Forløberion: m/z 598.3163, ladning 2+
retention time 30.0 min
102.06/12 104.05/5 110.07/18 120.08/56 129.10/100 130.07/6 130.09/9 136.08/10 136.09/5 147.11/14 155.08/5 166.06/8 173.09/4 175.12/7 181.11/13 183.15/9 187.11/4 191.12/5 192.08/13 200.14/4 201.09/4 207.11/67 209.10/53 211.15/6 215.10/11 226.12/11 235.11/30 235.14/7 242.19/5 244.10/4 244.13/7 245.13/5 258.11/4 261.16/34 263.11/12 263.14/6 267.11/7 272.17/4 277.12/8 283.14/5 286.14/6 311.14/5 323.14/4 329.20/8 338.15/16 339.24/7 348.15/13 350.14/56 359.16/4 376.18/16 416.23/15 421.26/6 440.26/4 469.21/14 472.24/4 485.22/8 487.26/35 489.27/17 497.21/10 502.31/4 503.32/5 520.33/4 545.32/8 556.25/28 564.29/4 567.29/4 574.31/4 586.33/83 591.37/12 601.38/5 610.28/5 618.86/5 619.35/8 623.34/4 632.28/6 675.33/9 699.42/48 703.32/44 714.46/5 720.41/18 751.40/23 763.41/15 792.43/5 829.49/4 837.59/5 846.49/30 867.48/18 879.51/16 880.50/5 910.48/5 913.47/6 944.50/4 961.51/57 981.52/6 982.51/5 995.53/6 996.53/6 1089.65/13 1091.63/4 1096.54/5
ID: SFDFIVASGPR [0.99]
Chemical formula: C55H82N14O16
Theoretical neutral mass: 1194.6033 Da
Precursor error: +12.3 ppm
Matched intensity: 38%
Bond coverage: 9 of 10
Peaks accounted for:
m/z 120.08: imm F
m/z 175.12: y1
m/z 207.11: a2
m/z 235.11: b2
m/z 272.17: y2
m/z 329.20: y3
m/z 350.14: b3
m/z 416.23: y4
m/z 469.21: a4
m/z 487.26: y5
m/z 497.21: b4
m/z 586.33: y6
m/z 610.28: b5
m/z 699.42: y7
m/z 846.49: y8
m/z 944.50: y9-17
m/z 961.51: y9
Probable co-eluting peptide: AHEFAFPLKYVIDNK (3+), giving y1 147.11, b2 209.10, y2 261.16, b3 338.15, y3 376.18, b4 485.22, y4 489.27, b5 556.25, b6 703.32, y6 751.40

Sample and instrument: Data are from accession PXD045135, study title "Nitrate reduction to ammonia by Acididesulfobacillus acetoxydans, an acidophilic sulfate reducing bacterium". Organism: Acididesulfobacillus acetoxydans. Sample details: strain: DSM 29876; material: cells; medium: anoxic basal medium with glycerol and yeast extract; time: mid-exponential phase; treatment: sulfate as electron acceptor (20 mM sulfate). Digestion: trypsin. Which instrument and fragmentation? Orbitrap Exploris 480 and HCD.